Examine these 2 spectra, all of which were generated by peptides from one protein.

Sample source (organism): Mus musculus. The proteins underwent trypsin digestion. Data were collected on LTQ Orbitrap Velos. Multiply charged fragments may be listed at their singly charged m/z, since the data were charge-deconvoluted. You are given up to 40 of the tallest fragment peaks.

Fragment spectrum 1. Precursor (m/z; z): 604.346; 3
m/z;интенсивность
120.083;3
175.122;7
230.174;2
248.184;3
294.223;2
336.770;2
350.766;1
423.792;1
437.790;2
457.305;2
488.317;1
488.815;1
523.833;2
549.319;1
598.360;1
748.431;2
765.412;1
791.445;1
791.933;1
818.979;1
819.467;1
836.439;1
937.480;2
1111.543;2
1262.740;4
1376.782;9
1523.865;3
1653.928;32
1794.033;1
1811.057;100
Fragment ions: 175.122 (y1+ +R) | 549.319 (y4+ +NFL) | 836.439 (y7+ +ASE) | 937.480 (y8+ +T) | 1111.543 (y9+ +C(+71.04)) | 294.223 (b1++ +(+229.16)-K(+229.16)) | 350.766 (b2++ +I) | 437.790 (b3++ +C(+71.04)) | 488.317 (b4++ +T) | 523.833 (b5++ +A) | 1262.740 (b7+ +SE) | 1376.782 (b8+ +N) | 1523.865 (b9+ +F) | 818.979 (b10++ +L) | 1811.057 (prec+) | 120.083 (imm F) | 230.174 (cleaved tag) | 488.815 (b4++ M+1)
Rank 1: (+229.16)-K(+229.16)IC(+71.04)TASENFLR, 99%

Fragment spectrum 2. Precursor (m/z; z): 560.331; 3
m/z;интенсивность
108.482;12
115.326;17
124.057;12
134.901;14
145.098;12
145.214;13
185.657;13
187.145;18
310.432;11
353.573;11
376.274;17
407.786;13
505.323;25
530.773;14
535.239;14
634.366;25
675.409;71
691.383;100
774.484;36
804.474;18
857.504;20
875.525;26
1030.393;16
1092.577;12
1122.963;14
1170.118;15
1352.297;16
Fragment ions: 505.323 (y2+ +EK(+229.16)) | 634.366 (y3+ +E) | 691.383 (y4+ +G) | 804.474 (y5+ +I) | 675.409 (b4+) | 774.484 (b5+ +V) | 875.525 (b6+ +T)
Rank 1: (+229.16)-QFGIVTIGEEK(+229.16), 99%

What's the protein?
Neuronal membrane glycoprotein M6-a (Gpm6a, P35802).

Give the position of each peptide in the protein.
QFGIVTIGEEK (179-189), KICTASENFLR (190-200).

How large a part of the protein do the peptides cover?
The peptides include 22 of the 278 residues of the protein (8%).